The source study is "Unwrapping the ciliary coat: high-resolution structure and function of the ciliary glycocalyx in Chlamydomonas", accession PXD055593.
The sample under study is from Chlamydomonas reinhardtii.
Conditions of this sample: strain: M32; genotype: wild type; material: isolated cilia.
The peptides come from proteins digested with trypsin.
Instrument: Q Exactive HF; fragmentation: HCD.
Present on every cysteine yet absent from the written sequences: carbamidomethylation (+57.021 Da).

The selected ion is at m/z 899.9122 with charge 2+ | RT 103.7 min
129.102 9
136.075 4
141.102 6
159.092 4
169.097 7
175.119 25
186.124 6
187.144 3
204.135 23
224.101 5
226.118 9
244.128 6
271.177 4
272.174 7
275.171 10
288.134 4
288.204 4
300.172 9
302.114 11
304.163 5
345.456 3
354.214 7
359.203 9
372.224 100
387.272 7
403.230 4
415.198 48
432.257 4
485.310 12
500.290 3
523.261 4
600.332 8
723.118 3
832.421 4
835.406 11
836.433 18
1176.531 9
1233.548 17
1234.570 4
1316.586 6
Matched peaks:
m/z 175.12: y1 +R
m/z 288.20: y2 +L
m/z 387.27: y3 +V
m/z 832.42: y7
m/z 1176.53: y10 +PSC
m/z 1233.55: y11 +G
m/z 271.18: y2-NH3
m/z 1316.59: y12-CH4SO
m/z 300.17: b3-H2O
ID: LGFTM[+15.9949]GPSCNSEDVLR
ID confidence: 0.90
Modifications: oxidation on M5 | Chemical formula: C74H119N21O27S2 | Mass error: +4.0 ppm | Share of listed intensity explained: 19% | Cleavages seen: 6 of 15 | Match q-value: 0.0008 | From protein: Pyruvate kinase (CHLRE_05g234700v5, A0A2K3DST4) | Location: 1814-1829 | Species: Chlamydomonas reinhardtii | Precursor neutral mass: 1797.810 Da | Order not fixed by the main ion series: L1-M5, P7-C9, N10-D13